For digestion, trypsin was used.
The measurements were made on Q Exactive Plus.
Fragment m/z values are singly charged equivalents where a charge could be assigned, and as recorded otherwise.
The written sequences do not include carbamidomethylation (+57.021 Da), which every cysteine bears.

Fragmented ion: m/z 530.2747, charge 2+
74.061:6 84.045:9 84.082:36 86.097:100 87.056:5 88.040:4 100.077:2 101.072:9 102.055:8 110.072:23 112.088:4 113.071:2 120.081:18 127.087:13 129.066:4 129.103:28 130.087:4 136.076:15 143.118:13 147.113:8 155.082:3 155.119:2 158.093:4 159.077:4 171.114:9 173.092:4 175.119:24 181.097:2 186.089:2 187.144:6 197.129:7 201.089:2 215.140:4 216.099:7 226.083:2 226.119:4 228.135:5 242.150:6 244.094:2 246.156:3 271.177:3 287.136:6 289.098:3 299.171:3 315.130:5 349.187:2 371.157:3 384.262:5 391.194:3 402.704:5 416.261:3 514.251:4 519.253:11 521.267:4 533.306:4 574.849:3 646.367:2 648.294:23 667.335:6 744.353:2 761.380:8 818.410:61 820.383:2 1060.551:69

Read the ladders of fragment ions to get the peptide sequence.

The neutral mass calculated from the precursor m/z 530.2747 and charge 2+ is 1058.535 Da.

y ladder, read from the C-terminal end, beginning with water plus a proton (19.018):
y1 175.119: +156.101 = R
y3 391.194: +216.075 = a gap that fits D + T, or E + S (order open)
y4 519.253: +128.059 = Q
y5 648.294: +129.041 = E
y6 761.380: +113.086 = L/I
Subtracting the last y ion from MH+: 298.16 = an open gap

b series, N-terminal residue first, counted from a proton (1.007):
b? 129.066: +128.059 = a gap that fits Q, or A + G (order open)
b? 242.150: +113.084 = L/I
b? 299.171: +57.021 = G

These singly charged ions give only part of the sequence: [128.059]LGLEQ[216.075]R. Mass does not tell L from I, so L stands for either.

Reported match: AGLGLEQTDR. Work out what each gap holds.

128.059 = AG (calculated 128.059)
216.075 = TD (calculated 216.075)
Peptide mass: 1058.536 Da (calculated).

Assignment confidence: secure, 99%
Ions assigned:
- 175.12: y1+
- 391.19: y3+
- 519.25: y4+
- 648.29: y5+
- 761.38: y6+
- 129.07: b2+
- 242.15: b3+
- 299.17: b4+
- 158.09: y1-NH3+
- 744.35: y6-NH3+
- 101.07: a2+
- 271.18: a4+
- 521.27: prec-H2O++
- 143.12: internal-GL-CO
- 171.11: internal-GL
- 228.14: internal-GLG
- 74.06: immonium T
- 84.05: immonium E-H2O
- 86.10: immonium L/I
- 88.04: immonium D
- 102.06: immonium E
- 112.09: immonium R-NH3